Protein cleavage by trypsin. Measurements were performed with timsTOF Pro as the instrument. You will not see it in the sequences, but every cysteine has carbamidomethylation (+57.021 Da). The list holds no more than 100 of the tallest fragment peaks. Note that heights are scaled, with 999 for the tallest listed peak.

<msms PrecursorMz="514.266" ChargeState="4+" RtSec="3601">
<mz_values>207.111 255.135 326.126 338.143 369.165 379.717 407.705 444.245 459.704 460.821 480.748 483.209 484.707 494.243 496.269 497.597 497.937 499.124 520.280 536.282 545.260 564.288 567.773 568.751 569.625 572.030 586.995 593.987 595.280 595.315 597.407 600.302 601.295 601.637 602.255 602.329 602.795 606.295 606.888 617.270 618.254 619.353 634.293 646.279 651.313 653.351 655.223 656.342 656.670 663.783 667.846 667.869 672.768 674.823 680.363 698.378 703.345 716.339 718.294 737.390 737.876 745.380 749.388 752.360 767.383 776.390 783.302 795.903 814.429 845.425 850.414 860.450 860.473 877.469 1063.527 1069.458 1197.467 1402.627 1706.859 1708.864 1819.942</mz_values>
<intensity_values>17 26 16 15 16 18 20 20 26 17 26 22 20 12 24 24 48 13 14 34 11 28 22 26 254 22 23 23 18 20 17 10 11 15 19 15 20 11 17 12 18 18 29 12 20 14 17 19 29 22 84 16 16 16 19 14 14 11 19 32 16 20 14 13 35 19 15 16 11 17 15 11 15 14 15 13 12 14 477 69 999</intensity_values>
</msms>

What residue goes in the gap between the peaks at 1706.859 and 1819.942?
The distance between the peaks is 113.083, which fits the residue mass of leucine or isoleucine (L/I), 113.084.

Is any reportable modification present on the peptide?
No modifications to list.

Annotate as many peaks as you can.
| m/z | ion |
|---|---|
| 207.11 | a2 |
| 379.72 | y6(2+) |
| 480.75 | y8(2+) |
| 497.60 | y12(3+) |
| 569.63 | y14(3+) |
| 602.33 | y5 |
| 656.34 | y16(3+) |
| 656.67 | y16(3+) M+1 |
| 667.85 | y11(2+) |
| 703.35 | b6-NH3 |
| 845.43 | y14-NH3(2+) |
| 850.41 | b7-NH3 |
| 1706.86 | y14 |
| 1819.94 | y15 |

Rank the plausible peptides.
1) SFITDRFNLSDRENAIR (99%)

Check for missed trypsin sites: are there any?
The peptide has 2, after R6 and R12.

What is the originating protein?
TonB-linked outer membrane protein, SusC/RagA family (SAMN05444388_11091, A0A1M5SQC9), residues 872 to 888.

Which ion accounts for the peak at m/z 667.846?
It is y11(2+) at m/z 667.846: the last 11 residues (FNLSDRENAIR), charge 2+.